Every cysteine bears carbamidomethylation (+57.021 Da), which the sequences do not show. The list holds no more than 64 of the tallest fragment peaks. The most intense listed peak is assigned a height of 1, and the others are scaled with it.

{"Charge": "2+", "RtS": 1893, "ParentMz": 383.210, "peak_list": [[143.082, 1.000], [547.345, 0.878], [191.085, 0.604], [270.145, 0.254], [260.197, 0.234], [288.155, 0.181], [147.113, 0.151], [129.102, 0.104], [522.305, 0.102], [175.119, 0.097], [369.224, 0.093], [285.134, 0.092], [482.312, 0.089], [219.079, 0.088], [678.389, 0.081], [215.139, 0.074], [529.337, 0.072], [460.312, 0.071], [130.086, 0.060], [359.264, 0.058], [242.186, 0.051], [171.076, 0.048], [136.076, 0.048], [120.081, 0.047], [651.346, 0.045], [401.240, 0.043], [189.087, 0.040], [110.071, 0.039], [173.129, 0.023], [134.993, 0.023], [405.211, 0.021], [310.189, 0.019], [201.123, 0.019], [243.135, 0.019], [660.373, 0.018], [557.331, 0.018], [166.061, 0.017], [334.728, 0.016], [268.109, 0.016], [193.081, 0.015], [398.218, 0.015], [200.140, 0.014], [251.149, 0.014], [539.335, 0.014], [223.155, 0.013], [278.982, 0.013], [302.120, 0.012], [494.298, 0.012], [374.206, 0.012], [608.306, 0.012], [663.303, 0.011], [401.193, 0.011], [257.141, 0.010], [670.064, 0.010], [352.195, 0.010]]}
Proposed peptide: SMSTVLK, probability 0.65; alternatively SMSTVIK, probability 0.25
I/L variants: identical fragment masses.
Observed mass: 764.405 Da
Fragment ions (best match):
mz,ion
147.11,y1 +K
260.20,y2 +L
359.26,y3 +V
460.31,y4 +T
547.35,y5 +S
678.39,y6 +M
219.08,b2 +SM
129.10,y1-H2O
130.09,y1-NH3
242.19,y2-H2O
529.34,y5-H2O
660.37,y6-H2O
191.09,a2
374.21,precursor-H2O++
171.08,internal-ST-H2O
173.13,internal-TV-CO
189.09,internal-ST
201.12,internal-TV
270.15,internal-STV-H2O
288.16,internal-STV
401.24,internal-STVL

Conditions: Sample: Homo sapiens. The digesting enzyme was trypsin. Tandem mass spectra were obtained by HCD.